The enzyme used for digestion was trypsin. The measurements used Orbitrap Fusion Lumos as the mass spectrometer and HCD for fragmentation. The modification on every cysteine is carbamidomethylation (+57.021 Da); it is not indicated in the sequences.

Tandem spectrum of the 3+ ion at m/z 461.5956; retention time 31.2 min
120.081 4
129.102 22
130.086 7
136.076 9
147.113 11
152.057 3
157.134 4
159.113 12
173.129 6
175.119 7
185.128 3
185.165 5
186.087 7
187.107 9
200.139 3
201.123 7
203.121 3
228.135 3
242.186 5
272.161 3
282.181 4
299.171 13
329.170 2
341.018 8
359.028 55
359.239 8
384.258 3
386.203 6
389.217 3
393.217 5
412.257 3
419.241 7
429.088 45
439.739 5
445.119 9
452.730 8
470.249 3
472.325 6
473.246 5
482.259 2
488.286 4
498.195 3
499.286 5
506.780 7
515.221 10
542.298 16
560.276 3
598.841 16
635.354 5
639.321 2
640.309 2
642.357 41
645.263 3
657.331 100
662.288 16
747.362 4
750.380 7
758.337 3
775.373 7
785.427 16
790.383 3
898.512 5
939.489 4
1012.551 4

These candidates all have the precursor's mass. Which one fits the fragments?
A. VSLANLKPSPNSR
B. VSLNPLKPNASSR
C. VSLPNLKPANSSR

A = VSLANLKPSPNSR. b and y ions that find a matching peak: 15 for A, 5 for B and 5 for C.

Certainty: confident
Fragment annotation: internal-LA-28 (157.134); a2 (159.113); internal-SL-28 (173.129); y1 (175.119); internal-LA (185.128); internal-AN (186.087); b2 (187.107); internal-NL-28 (200.139); internal-SL (201.123); internal-NL (228.135); internal-LK (242.186); internal-SLA (272.161); b3-18 (282.181); internal-LAN (299.171); y6^2 (329.170); internal-SLAN (386.203); y7^2 (393.217); b8^2 (412.257); y4 (473.246); y9^2 (506.780); y10^2 (542.298); y5 (560.276); y11^2 (598.841); y6-18 (639.321); y6-17 (640.309); y12^2 (642.357); y6 (657.331); y7 (785.427); y8 (898.512); y9 (1012.551)
Another precursor seems to contribute: ATDFVVDR/2 at m/z 461.73, with y3 (389.217); y4 (488.286); y5 (635.354); y6 (750.380)